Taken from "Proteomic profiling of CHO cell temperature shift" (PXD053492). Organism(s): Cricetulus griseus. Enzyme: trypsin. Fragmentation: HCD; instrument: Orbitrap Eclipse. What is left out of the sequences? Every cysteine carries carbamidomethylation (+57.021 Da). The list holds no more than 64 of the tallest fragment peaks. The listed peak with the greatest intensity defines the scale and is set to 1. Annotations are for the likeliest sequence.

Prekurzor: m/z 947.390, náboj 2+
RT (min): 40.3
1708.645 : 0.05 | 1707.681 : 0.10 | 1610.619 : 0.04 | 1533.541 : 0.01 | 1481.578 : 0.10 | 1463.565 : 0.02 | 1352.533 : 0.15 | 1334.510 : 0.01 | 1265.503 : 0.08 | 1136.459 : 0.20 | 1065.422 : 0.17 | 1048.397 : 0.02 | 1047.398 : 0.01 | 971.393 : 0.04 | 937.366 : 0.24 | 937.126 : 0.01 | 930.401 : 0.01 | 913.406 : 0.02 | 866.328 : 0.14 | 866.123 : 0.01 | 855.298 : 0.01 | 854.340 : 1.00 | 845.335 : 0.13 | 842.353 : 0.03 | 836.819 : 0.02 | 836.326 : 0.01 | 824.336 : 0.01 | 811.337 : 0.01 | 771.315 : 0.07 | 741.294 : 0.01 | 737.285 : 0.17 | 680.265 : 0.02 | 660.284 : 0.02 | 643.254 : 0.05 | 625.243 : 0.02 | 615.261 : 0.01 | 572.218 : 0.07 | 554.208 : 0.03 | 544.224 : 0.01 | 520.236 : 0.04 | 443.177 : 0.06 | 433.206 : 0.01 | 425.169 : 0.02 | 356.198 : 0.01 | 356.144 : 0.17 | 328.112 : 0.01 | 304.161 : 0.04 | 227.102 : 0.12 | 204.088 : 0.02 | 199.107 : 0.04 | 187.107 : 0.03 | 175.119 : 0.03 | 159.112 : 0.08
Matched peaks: 854.340 (y15++), 937.366 (y8+), 1136.459 (y10+), 737.285 (y6+), 356.144 (PEE internal), 1065.422 (y9+), 1352.533 (y12+), 866.328 (y7+), 845.335 (y15-H2O++), 227.102 (PE internal), 1481.578 (y13+), 1707.681 (y15+), 1265.503 (y11+), 159.112 (a2+), 572.218 (PEESE internal), 443.177 (PEES internal), 643.254 (PEESEA internal), 199.107 (PE-CO internal), 304.161 (y2+), 520.236 (y4+), 1610.619 (y14+), 175.119 (y1+), 187.107 (b2+), 1048.397 (y9-NH3+), 680.265 (y5+), 1463.565 (y13-H2O+), 433.206 (y3+), 811.337 (b8-H2O+), 741.294 (y13++)
Candidate: SVPEESEAQAEGCSEER - 0.99
Chemical formula: C73H116N22O35S
Intensity explained: 87%
Bond coverage: 15 of 16
From protein: H/ACA ribonucleoprotein complex subunit 2 (Nhp2, G3H2E1)
Residues: 6-22
Protein's organism: Cricetulus griseus
Precursor neutral mass: 1892.765 Da